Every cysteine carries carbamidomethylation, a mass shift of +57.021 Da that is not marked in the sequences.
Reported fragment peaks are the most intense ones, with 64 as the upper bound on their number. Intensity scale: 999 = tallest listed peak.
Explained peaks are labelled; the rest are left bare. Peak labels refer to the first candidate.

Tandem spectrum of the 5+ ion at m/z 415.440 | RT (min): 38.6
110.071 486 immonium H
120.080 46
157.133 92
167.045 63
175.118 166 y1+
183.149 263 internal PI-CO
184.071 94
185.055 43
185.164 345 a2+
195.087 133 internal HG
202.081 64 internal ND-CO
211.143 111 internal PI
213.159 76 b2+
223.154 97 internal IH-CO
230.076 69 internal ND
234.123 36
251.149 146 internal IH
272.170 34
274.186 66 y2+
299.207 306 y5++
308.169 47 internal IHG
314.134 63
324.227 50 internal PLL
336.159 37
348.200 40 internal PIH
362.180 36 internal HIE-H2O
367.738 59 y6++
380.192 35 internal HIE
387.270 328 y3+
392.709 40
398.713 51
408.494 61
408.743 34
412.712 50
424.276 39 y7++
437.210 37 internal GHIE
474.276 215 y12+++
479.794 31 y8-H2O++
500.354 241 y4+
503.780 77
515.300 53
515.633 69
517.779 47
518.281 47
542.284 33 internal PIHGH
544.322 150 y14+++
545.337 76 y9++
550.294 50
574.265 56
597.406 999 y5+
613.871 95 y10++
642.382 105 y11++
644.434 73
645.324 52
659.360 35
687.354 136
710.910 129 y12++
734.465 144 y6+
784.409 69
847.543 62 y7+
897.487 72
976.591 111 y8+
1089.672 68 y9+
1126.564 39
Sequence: VINDPIHGHIELHPLLVR as its M+1 isotope
Match confidence: strong
PTMs: none
Calculated mass: 2071.1691 Da
Share of listed intensity explained: 77%
Bonds covered: 14 of 17
From protein: Deoxynucleoside triphosphate triphosphohydrolase SAMHD1 (SAMHD1, Q9Y3Z3)
Taxon: Homo sapiens
Observed mass: 2072.164 Da (M+1 peak)
Residues whose order the peaks leave open: V1-I2, N3-D4, P5-I6

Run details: The material is from Homo sapiens. The sample was digested using trypsin. Ion dissociation was performed by HCD.